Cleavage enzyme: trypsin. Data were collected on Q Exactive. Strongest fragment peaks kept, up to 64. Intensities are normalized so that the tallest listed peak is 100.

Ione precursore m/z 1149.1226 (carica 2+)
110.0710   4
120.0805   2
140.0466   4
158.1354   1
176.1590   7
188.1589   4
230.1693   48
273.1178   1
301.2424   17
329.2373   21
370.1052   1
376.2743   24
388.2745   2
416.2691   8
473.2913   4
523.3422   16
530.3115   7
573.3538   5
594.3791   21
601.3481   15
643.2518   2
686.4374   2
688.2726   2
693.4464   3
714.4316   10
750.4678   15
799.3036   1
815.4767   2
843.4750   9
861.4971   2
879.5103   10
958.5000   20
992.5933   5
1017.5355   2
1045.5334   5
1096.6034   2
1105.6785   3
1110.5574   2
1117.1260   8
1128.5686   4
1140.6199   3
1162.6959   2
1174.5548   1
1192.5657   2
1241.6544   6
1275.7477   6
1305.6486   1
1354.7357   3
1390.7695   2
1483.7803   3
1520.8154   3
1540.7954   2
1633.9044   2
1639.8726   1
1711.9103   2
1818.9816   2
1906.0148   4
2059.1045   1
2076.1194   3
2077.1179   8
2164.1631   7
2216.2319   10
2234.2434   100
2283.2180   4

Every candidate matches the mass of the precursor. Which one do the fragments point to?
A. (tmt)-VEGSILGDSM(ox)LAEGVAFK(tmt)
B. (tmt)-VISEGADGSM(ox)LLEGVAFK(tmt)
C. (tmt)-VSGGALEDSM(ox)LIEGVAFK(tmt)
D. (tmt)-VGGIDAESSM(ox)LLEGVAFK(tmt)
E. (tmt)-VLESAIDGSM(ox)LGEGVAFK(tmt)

Selected: C, (tmt)-VSGGALEDSM(ox)LIEGVAFK(tmt). Matching b and y ions: 7 for A, 14 for B, 19 for C, 13 for D and 8 for E.

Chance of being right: 99%
Annotation:
Imm-F 120.08
intact tag 230.17
internal SGGA 273.12
a(1)+ 301.24
b(1)+ 329.24
y(1)+ 376.27
a(2)+ 388.27
b(2)+ 416.27
b(3)+ 473.29
y(2)+ 523.34
b(4)+ 530.31
a(5)+ 573.35
y(3)+ 594.38
b(5)+ 601.35
a(6)+ 686.44
y(4)+ 693.45
b(6)+ 714.43
y(5)+ 750.47
a(7)+ 815.48
b(7)+ 843.48
y(6)-H2O+ 861.50
y(6)+ 879.51
b(8)+ 958.50
y(7)+ 992.59
a(9)+ 1017.54
b(9)+ 1045.53
y(8)+ 1105.68
parent-CH4SO++ 1117.13
b(10)-CH4SO+ 1128.57
b(10)-H2O+ 1174.55
b(10)+ 1192.57
b(11)-CH4SO+ 1241.65
y(10)-CH4SO+ 1275.75
b(11)+ 1305.65
b(12)-CH4SO+ 1354.74
y(11)-CH4SO+ 1390.77
b(13)-CH4SO+ 1483.78
b(14)-CH4SO+ 1540.80
b(15)-CH4SO+ 1639.87